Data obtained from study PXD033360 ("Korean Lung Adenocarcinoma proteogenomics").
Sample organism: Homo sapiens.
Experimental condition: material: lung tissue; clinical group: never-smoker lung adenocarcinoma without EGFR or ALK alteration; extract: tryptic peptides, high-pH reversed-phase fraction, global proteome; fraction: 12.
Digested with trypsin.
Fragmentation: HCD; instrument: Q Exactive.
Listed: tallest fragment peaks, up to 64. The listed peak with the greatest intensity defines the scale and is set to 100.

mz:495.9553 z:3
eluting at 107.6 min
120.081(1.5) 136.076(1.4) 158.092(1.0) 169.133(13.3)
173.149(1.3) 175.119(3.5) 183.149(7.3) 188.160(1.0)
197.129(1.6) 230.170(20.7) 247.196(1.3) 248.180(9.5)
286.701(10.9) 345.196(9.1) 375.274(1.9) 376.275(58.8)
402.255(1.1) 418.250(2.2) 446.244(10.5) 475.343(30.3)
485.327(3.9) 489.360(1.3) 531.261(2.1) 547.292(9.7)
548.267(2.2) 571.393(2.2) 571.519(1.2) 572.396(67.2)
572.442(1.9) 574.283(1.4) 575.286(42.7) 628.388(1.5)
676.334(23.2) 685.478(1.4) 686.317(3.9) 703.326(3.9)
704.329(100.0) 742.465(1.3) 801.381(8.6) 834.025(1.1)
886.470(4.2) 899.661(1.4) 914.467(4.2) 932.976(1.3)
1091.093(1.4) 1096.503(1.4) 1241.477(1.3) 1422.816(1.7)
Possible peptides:
1. (+229.16)-DTEEPLPVK(+229.16) | almost certain, 99%
Modifications: a TMT 6/10/11-plex tag on the N-terminus and a TMT 6/10/11-plex tag on K9; Chemical formula: C61[13C]8H114N12[15N]2O21; Monoisotopic mass: 1484.8492 Da; Precursor error: -3.5 ppm; Matched intensity: 87%; Bond coverage: 8 of 8; From protein: Protein SON (SON, P18583); Protein positions: 1678-1686; Protein's organism: Homo sapiens
Ions assigned:
120.081(1.5)(unassigned) 136.076(1.4)(unassigned) 158.092(1.0)(unassigned) 169.133(13.3)(internal-PV-CO)
173.149(1.3)(unassigned) 175.119(3.5)(unassigned) 183.149(7.3)(unassigned) 188.160(1.0)(unassigned)
197.129(1.6)(internal-PV) 230.170(20.7)(intact tag) 247.196(1.3)(unassigned) 248.180(9.5)(unassigned)
286.701(10.9)(y3++) 345.196(9.1)(b1+) 375.274(1.9)(unassigned) 376.275(58.8)(y1+)
402.255(1.1)(unassigned) 418.250(2.2)(a2+) 446.244(10.5)(b2+) 475.343(30.3)(y2+)
485.327(3.9)(unassigned) 489.360(1.3)(unassigned) 531.261(2.1)(unassigned) 547.292(9.7)(a3+)
548.267(2.2)(unassigned) 571.393(2.2)(unassigned) 571.519(1.2)(unassigned) 572.396(67.2)(y3+)
572.442(1.9)(unassigned) 574.283(1.4)(unassigned) 575.286(42.7)(b3+) 628.388(1.5)(unassigned)
676.334(23.2)(a4+) 685.478(1.4)(y4+) 686.317(3.9)(b4-H2O+) 703.326(3.9)(unassigned)
704.329(100.0)(b4+) 742.465(1.3)(unassigned) 801.381(8.6)(b5+) 834.025(1.1)(unassigned)
886.470(4.2)(a6+) 899.661(1.4)(unassigned) 914.467(4.2)(b6+) 932.976(1.3)(unassigned)
1091.093(1.4)(unassigned) 1096.503(1.4)(unassigned) 1241.477(1.3)(unassigned) 1422.816(1.7)(unassigned)